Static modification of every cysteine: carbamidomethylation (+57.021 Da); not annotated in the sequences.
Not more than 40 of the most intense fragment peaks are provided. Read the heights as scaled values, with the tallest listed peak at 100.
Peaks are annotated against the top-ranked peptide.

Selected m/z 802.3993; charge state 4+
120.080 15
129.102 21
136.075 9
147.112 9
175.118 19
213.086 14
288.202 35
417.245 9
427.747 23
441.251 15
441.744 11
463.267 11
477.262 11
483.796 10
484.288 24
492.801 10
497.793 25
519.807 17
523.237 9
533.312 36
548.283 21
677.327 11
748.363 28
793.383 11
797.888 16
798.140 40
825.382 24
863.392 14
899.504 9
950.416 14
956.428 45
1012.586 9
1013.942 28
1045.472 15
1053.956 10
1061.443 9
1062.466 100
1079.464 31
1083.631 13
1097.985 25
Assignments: 120.080: F immonium, 175.118: y1, 213.086: int. PD, 288.202: y2, 417.245: y3, 441.251: b7-18(2+), 441.744: b7-17(2+), 497.793: b8-18(2+), 533.312: b9-18(2+), 548.283: y4, 677.327: y5, 748.363: y6, 797.888: parent-18(4+), 798.140: parent-17(4+), 825.382: y13(2+), 863.392: y7, 899.504: b7, 950.416: y8, 956.428: y15(2+), 1012.586: b8, 1013.942: y16(2+), 1053.956: y17-17(2+), 1062.466: y17(2+), 1079.464: y9, 1083.631: b9, 1097.985: y18(2+)
Possible identities:
1. QEKRPLFLAPDFDRWLDESDAEMELR (0.99)
Modified residues: none
Calculated mass: 3205.5502 Da
Error: +5.6 ppm
Explained intensity: 76%
Bond coverage: 15 of 25
Protein's organism: Homo sapiens
Order not fixed by the main ion series: Q1-F7, F12-D13, R14-D17

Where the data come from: The biological source of the sample is Homo sapiens. Experimental condition: clinical group: histologically normal; time: fetal; material: testis; extract: basic reversed-phase peptide fractionation; method: basic reversed-phase fractionation, LTQ Orbitrap Elite; fraction: 29. Peptides were produced with trypsin as the protease. Note that fragmentation was by HCD.